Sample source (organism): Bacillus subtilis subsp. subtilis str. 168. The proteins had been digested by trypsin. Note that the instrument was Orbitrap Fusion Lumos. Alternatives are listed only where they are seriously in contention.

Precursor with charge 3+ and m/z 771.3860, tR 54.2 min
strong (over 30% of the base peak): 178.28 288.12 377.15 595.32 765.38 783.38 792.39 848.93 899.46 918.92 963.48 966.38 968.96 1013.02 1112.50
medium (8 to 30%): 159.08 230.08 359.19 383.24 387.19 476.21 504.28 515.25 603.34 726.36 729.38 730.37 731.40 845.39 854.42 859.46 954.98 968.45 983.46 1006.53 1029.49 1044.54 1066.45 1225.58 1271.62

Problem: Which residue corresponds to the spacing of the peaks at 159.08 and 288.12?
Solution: The spacing of 129.04 matches glutamate (E), whose residue mass is 129.04.

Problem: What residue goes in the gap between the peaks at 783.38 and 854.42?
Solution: Observed 71.04, residue mass 71.04, matched to alanine (A).

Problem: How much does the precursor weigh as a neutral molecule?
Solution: Result 2311.136 Da; calc: (m/z − 1.00728) × 3.

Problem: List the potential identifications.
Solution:
- TGEVQTLTEKIEEAGMPDHVK | almost certain, 99%

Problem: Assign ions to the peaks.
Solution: 288.12 b3 | 963.48 y17 2+ | 899.46 y16 2+ | 595.32 y5 | 783.38 y7 | 792.39 y14 2+ | 1013.02 y18 2+ | 848.93 y15 2+ | 1112.50 y10 | 765.38 b14 2+ | 983.46 y9 | 954.98 y17-NH3 2+ | 387.19 b4 | 854.42 y8 | 359.19 a4 | 159.08 b2 | 383.24 y3 | 515.25 b5 | 1225.58 y11 | 729.38 b7 | 726.36 y6